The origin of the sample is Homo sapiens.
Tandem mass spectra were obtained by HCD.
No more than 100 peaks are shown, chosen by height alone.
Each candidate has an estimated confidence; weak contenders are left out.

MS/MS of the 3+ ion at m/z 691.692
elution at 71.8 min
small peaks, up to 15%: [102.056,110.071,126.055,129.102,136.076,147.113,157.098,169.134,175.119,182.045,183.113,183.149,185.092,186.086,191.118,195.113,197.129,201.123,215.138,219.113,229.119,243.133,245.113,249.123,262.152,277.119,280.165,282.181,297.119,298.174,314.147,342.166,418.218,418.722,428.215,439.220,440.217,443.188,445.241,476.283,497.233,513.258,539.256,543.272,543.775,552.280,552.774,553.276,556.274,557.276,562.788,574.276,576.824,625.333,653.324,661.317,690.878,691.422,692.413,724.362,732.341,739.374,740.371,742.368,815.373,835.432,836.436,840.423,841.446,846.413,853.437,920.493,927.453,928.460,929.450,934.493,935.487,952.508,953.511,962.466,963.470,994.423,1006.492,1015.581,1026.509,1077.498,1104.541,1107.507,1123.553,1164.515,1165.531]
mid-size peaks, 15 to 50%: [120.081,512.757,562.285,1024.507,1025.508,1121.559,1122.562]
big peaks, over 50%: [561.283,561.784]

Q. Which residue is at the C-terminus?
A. R = arginine.

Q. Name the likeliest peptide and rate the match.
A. LEGQQPISVPPSTNSTVYR
Match confidence: 99%
Alternatives: none in contention

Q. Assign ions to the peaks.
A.
m/z 102.056: imm. E
m/z 136.076: imm. Y
m/z 157.098: int(PS-CO)
m/z 169.134: int(VP-CO)
m/z 175.119: y1
m/z 183.113: int(IS-H2O)
m/z 185.092: int(PS)
m/z 186.086: int(GQ)
m/z 195.113: int(PP)
m/z 197.129: int(VP)
m/z 201.123: int(IS)
m/z 215.138: a2
m/z 243.133: b2
m/z 280.165: int(PIS-H2O)
m/z 298.174: int(PIS)
m/z 314.147: int(GQQ)
m/z 428.215: b4
m/z 443.188: int(EGQQ)
m/z 497.233: int(PPSTN)
m/z 512.757: y9 2+
m/z 513.258: y9 2+ 13C
m/z 552.280: y10-H2O 2+
m/z 552.774: y10-NH3 2+
m/z 553.276: y10-NH3 2+ 13C
m/z 556.274: b5
m/z 557.276: b5 13C
m/z 561.283: y10 2+
m/z 561.784: y10 2+ 13C
m/z 562.285: y10 2+ 13C2
m/z 562.788: y10 2+ 13C3
m/z 625.333: y5
m/z 653.324: b6
m/z 739.374: y6
m/z 835.432: b8-H2O
m/z 836.436: b8-H2O 13C
m/z 840.423: y7
m/z 853.437: b8
m/z 927.453: y8
m/z 928.460: y8 13C
m/z 934.493: b9-H2O
m/z 952.508: b9
m/z 953.511: b9 13C
m/z 1006.492: y9-H2O
m/z 1024.507: y9
m/z 1025.508: y9 13C
m/z 1026.509: y9 13C2
m/z 1104.541: y10-NH3
m/z 1121.559: y10
m/z 1122.562: y10 13C

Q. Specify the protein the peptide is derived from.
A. Delta-1-pyrroline-5-carboxylate dehydrogenase, mitochondrial (ALDH4A1, P30038), residues 180 to 198.